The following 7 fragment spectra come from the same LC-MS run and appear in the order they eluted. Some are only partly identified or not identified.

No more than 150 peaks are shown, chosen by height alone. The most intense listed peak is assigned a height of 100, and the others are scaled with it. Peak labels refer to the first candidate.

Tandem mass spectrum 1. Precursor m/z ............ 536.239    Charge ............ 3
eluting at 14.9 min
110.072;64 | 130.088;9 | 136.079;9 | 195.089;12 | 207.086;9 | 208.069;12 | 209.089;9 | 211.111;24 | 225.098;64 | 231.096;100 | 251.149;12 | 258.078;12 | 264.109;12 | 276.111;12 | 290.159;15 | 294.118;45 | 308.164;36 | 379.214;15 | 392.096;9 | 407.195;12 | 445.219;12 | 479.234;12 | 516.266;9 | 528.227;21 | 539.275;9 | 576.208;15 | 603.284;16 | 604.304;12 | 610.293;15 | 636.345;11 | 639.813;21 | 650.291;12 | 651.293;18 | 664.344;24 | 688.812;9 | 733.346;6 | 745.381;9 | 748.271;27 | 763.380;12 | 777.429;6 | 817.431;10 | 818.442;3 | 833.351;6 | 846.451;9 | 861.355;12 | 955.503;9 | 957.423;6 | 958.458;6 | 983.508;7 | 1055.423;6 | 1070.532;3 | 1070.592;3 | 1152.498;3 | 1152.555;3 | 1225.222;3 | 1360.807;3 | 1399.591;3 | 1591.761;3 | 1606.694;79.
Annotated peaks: {"231.10": "y2", "225.10": "b2", "392.10": "b3", "576.21": "b5", "748.27": "b7", "861.36": "b8", "1055.42": "b10", "528.23": "b10 2+", "688.81": "b13 2+", "207.09": "b2-H2O", "294.12": "b3-H3PO4", "650.29": "b7-H3PO4", "763.38": "b8-H3PO4", "479.23": "b10-H3PO4 2+", "1070.53": "b11-H3PO4", "604.30": "b12-H3PO4 2+", "639.81": "b13-H3PO4 2+", "833.35": "a8", "1606.69": "parent", "195.09": "internal HG", "251.15": "internal LH", "110.07": "Imm-H"}
Putative IDs: {"SHS[+79.9663]IAGDLHGIHAPD": 0.98}

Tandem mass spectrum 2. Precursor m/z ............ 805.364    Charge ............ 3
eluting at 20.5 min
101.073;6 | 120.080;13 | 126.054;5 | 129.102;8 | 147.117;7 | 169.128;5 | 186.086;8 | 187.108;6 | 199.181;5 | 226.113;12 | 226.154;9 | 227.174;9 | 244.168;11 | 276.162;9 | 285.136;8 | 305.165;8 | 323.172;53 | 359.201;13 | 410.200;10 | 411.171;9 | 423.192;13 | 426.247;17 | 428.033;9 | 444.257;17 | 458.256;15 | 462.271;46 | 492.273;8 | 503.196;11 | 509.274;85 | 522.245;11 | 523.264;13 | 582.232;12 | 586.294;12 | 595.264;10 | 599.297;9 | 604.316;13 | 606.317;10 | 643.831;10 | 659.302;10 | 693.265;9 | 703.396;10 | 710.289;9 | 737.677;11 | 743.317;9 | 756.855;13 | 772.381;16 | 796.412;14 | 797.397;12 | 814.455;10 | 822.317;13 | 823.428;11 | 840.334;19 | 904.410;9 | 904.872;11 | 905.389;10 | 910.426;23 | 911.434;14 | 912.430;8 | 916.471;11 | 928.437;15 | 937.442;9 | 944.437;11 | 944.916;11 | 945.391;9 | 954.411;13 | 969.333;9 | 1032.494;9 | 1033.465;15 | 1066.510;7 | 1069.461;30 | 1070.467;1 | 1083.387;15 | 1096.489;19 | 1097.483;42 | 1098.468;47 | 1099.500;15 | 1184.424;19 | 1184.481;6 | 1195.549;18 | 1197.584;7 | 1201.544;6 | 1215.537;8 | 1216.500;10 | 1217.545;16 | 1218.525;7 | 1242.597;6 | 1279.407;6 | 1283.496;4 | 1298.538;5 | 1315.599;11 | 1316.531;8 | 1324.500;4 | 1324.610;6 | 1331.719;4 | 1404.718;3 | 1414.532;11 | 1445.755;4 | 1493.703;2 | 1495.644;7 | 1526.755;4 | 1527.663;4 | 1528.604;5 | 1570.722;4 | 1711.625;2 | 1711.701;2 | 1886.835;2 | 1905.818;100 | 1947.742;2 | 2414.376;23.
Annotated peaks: {"244.17": "y2", "411.17": "y3", "582.23": "y5", "1083.39": "y9", "1184.42": "y10", "1414.53": "y12", "1711.70": "y15", "904.87": "y16 2+", "1905.82": "y17", "187.11": "b2", "509.27": "b5", "606.32": "b6", "1445.76": "b14", "129.10": "y1-H2O", "226.15": "y2-H2O", "693.27": "y6-H2O", "822.32": "y7-H2O", "1215.54": "y11-H3PO4", "904.41": "y17-H3PO4 2+", "944.92": "y17-NH3 2+", "323.17": "internal PPQ", "101.07": "Imm-Q"}
Putative IDs: {"VSPPQPPSPITETNEEEGNS[+79.9663]PK": 0.75}

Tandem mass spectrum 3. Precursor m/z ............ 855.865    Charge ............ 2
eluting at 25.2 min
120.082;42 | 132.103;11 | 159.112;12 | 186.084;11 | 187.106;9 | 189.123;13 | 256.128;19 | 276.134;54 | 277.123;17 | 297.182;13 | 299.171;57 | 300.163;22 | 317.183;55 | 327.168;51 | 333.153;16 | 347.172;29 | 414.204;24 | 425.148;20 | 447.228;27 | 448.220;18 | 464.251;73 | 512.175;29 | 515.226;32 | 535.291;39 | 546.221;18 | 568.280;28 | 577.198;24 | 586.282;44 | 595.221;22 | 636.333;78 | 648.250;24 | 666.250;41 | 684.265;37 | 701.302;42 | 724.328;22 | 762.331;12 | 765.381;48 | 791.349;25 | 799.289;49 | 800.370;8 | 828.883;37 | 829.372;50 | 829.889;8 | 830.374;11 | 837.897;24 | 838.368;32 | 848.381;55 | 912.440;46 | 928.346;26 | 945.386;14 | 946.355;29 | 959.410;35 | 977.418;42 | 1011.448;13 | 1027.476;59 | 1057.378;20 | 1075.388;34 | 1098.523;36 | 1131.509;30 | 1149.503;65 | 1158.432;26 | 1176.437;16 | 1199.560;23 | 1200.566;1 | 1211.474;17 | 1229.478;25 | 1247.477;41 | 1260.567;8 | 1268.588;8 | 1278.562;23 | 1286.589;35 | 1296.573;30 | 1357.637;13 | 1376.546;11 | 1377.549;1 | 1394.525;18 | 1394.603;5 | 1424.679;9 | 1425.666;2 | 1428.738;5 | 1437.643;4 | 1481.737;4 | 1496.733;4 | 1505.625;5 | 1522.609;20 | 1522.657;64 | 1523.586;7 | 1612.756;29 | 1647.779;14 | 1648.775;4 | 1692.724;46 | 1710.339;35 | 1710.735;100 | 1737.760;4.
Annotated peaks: {"132.10": "y1", "189.12": "y2", "317.18": "y3", "464.25": "y4", "535.29": "y5", "636.33": "y6", "765.38": "y7", "912.44": "y8", "1027.48": "y9", "1098.52": "y10", "1199.56": "y11", "1286.59": "y12", "1357.64": "y13", "187.11": "b2", "425.15": "b4", "512.18": "b5", "684.27": "b7", "799.29": "b8", "946.36": "b9", "1075.39": "b10", "1176.44": "b11", "1247.48": "b12", "1394.53": "b13", "1522.61": "b14", "299.17": "y3-H2O", "447.23": "y4-NH3", "1268.59": "y12-H2O", "256.13": "b3-H3PO4", "327.17": "b4-H3PO4", "414.20": "b5-H3PO4", "595.22": "b6-H2O", "586.28": "b7-H3PO4", "666.25": "b7-H2O", "701.30": "b8-H3PO4", "848.38": "b9-H3PO4", "928.35": "b9-H2O", "977.42": "b10-H3PO4", "1057.38": "b10-H2O", "1158.43": "b11-H2O", "1149.50": "b12-H3PO4", "1229.48": "b12-H2O", "1296.57": "b13-H3PO4", "1376.55": "b13-H2O", "159.11": "a2", "1710.74": "parent", "276.13": "internal FQ", "333.15": "internal FQG", "347.17": "internal AFQ", "448.22": "internal TAFQ", "120.08": "Imm-F", "1200.57": "y11 iso1", "1377.55": "b13-H2O iso1"}
Putative IDs: {"SVS[+79.9663]ASTADFETAFQGL": 0.50, "S[+79.9663]VSASTADFETAFQGL": 0.45}

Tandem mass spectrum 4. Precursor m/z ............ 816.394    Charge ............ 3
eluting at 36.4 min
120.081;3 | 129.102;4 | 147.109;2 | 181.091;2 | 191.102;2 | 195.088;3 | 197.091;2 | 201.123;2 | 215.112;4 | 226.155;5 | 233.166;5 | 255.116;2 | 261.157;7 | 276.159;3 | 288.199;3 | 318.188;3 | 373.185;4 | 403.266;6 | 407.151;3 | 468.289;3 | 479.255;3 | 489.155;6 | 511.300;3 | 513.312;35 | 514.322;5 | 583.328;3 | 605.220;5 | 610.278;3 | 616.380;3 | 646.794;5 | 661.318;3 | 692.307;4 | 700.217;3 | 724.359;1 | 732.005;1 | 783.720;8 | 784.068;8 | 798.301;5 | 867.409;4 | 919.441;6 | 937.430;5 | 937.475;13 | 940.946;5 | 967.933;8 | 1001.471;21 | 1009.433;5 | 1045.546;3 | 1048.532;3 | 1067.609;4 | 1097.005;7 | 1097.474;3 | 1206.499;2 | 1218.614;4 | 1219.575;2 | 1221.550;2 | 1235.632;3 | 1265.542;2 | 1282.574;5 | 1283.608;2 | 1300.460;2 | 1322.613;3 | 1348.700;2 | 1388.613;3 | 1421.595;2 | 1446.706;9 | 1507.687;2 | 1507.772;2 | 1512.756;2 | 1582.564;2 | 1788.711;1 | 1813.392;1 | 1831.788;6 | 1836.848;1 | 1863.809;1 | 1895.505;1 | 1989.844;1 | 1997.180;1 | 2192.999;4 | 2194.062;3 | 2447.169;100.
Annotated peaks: {"288.20": "y2", "513.31": "y4", "1001.47": "y8", "1831.79": "y15", "261.16": "b2", "616.38": "b6", "1067.61": "b10", "1446.71": "b13", "967.93": "b17 2+", "937.48": "y8-CH4SO", "1282.57": "y11-H3PO4", "867.41": "y15-H3PO4 2+", "233.17": "a2", "783.72": "parent-H3PO4 3+", "2447.17": "parent", "120.08": "Imm-F"}
Putative IDs: {"IFGLGKPEPKS[+79.9663]PDPEM[+15.9949]DPQLR": 0.85}

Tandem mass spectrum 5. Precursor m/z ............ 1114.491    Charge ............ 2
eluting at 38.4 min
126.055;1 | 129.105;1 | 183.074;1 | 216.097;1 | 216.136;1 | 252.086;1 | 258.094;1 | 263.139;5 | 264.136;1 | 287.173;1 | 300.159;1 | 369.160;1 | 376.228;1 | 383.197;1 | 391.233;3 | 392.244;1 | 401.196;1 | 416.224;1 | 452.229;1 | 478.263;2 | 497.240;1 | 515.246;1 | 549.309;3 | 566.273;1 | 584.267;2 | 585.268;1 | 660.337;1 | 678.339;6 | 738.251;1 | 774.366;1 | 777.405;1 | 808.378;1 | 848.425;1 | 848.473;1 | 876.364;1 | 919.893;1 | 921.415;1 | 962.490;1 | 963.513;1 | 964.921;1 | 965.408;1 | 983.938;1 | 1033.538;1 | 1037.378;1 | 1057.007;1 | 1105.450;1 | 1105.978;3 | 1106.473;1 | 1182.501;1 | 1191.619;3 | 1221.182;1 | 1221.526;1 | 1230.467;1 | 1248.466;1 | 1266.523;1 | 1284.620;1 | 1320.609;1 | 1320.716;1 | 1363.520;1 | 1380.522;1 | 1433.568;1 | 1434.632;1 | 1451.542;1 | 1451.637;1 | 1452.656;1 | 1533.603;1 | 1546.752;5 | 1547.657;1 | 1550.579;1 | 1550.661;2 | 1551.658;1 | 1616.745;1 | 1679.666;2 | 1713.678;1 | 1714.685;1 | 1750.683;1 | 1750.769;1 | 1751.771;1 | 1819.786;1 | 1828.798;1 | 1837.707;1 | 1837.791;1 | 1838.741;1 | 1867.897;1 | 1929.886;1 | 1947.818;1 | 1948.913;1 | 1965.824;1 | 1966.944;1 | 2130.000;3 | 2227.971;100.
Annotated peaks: {"263.14": "y2", "391.23": "y3", "478.26": "y4", "549.31": "y5", "678.34": "y6", "777.41": "y7", "962.49": "y9", "1033.54": "y10", "1191.62": "y12", "1546.75": "y15", "964.92": "y18 2+", "300.16": "b3", "401.20": "b4", "515.25": "b5", "1037.38": "b9", "1380.52": "b13", "1451.54": "b14", "1550.66": "b15", "1679.67": "b16", "1750.68": "b17", "1837.71": "b18", "1965.82": "b19", "660.34": "y6-H2O", "808.38": "y16-H3PO4 2+", "1929.89": "y19-H3PO4", "183.07": "b2-H2O", "383.20": "b4-H2O", "497.24": "b5-H2O", "584.27": "b6-H3PO4", "1248.47": "b12-H2O", "1363.52": "b13-NH3", "1433.57": "b14-H2O", "1533.60": "b15-NH3", "1867.90": "b19-H3PO4", "1947.82": "b19-H2O", "1105.98": "parent-NH3 2+", "2227.97": "parent", "287.17": "internal ASK", "585.27": "b6-H3PO4 iso1", "1106.47": "parent-NH3 2+ iso1", "1551.66": "b15 iso1"}
Putative IDs: {"EAVTNS[+79.9663]PEEGTANAVEASKPF": 0.85, "EAVT[+79.9663]NSPEEGTANAVEASKPF": 0.10}

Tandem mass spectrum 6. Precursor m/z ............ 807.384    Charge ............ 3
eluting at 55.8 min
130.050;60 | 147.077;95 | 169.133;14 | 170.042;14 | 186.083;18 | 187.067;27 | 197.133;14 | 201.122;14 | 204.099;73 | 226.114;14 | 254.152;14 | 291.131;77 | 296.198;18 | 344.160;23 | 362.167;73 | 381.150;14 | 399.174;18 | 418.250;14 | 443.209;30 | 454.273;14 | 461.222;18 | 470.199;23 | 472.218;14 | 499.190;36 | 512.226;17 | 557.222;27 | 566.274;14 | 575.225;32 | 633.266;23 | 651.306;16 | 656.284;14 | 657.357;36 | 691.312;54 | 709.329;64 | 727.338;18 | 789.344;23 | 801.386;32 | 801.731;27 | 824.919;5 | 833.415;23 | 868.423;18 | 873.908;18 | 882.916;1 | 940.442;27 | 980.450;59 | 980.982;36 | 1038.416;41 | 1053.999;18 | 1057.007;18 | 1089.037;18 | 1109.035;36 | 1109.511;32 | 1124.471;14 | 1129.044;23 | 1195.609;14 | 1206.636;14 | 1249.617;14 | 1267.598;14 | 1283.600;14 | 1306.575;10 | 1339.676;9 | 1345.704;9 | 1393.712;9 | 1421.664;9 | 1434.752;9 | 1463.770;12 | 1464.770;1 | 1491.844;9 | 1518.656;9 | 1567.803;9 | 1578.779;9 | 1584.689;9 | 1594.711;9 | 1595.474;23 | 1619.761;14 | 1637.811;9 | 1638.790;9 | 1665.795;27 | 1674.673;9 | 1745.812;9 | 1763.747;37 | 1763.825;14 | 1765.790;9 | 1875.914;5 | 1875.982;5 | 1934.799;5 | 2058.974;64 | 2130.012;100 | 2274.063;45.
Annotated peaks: {"147.08": "y1", "204.10": "y2", "291.13": "y3", "362.17": "y4", "657.36": "y7", "1038.42": "b10", "980.45": "b20 2+", "2058.97": "b21", "2130.01": "b22", "1109.04": "b23 2+", "2274.06": "b24", "130.05": "y1-NH3", "344.16": "y4-H2O", "470.20": "b7-H3PO4", "656.28": "b8-H3PO4", "940.44": "b10-H3PO4", "1665.80": "b18-H3PO4", "833.42": "b18-H3PO4 2+", "1057.01": "b22-NH3 2+", "801.39": "parent-H2O 3+", "254.15": "internal PGV", "296.20": "internal PVV"}
Putative IDs: {"SGS[+79.9663]GGAAWQRPGVLNSSAPVVASGQ": 0.45, "S[+79.9663]GSGGAAWQRPGVLNSSAPVVASGQ": 0.45}

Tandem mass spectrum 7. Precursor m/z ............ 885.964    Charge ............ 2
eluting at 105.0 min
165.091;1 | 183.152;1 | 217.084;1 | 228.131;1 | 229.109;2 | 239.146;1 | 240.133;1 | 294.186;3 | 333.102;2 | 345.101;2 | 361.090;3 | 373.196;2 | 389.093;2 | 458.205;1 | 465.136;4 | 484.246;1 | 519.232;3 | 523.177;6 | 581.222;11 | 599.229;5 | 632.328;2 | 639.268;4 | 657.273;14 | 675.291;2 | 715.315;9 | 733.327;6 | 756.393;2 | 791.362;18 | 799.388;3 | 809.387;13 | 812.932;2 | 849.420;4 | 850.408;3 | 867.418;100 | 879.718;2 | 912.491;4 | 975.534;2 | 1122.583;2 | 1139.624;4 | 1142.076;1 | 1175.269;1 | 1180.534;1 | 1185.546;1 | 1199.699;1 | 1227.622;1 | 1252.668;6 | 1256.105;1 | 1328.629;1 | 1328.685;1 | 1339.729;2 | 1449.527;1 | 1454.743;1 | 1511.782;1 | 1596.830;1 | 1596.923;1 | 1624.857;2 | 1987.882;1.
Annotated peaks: {"519.23": "y5", "632.33": "y6", "1328.69": "y12", "799.39": "b7", "912.49": "b8", "1139.62": "b10", "1252.67": "b11", "1339.73": "b12", "1454.74": "b13", "1511.78": "b14", "756.39": "b14 2+", "1624.86": "b15", "812.93": "b15 2+", "239.15": "b2-H2O", "240.13": "b2-NH3", "1122.58": "b10-NH3"}
Putative IDs: {"KQEGEQVLNLLSDGLQ": 0.90}

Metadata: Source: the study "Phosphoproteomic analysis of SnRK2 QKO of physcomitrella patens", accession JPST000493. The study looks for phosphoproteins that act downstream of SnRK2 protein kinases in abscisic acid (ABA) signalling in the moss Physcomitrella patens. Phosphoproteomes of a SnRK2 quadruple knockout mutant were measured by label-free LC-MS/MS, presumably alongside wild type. Sample conditions: organism: Physcomitrella patens. For digestion, trypsin was used. Mass spectrometer used: TripleTOF 5600.